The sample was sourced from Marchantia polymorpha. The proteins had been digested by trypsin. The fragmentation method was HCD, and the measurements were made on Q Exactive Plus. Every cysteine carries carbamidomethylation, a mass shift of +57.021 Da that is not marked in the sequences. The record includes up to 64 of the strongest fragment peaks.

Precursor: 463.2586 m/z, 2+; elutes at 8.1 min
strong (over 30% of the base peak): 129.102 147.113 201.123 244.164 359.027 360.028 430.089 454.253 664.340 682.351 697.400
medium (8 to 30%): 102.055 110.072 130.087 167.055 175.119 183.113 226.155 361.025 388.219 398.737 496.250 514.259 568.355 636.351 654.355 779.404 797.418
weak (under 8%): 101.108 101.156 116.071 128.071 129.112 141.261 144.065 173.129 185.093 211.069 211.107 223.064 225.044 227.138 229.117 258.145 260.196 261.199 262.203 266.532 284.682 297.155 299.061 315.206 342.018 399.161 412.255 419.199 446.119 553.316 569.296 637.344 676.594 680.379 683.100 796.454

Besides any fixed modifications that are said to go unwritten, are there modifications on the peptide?
No, none.

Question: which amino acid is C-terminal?
K, lysine.

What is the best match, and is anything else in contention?
* EVERPAPK, 99%

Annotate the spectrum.
101.108 Imm-K, 102.055 a1, 129.102 y1-H2O, 129.112 Imm-R, 130.087 y1-NH3, 147.113 y1, 201.123 a2, 211.107 b2-H2O, 226.155 y2-H2O, 227.138 y2-NH3, 229.117 b2, 244.164 y2, 284.682 y5(2+), 297.155 b5-H2O(2+), 315.206 y3, 398.737 y7(2+), 412.255 y4, 454.253 prec-H2O(2+), 496.250 b4-H2O, 514.259 b4, 568.355 y5, 654.355 a6, 664.340 b6-H2O, 680.379 y6-NH3, 682.351 b6, 697.400 y6, 779.404 b7, 796.454 y7

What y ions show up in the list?
y1, y2, y3, y4, y5, y6 and y7.

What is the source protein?
RING-type E3 ubiquitin transferase (AXG93_3943s1300, A0A176WCU7), residues 730 to 737 (other genes whose proteins hold it: 1).

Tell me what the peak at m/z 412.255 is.
The peak at m/z 412.255 belongs to y4, i.e. the last 4 residues (PAPK), charge 1+.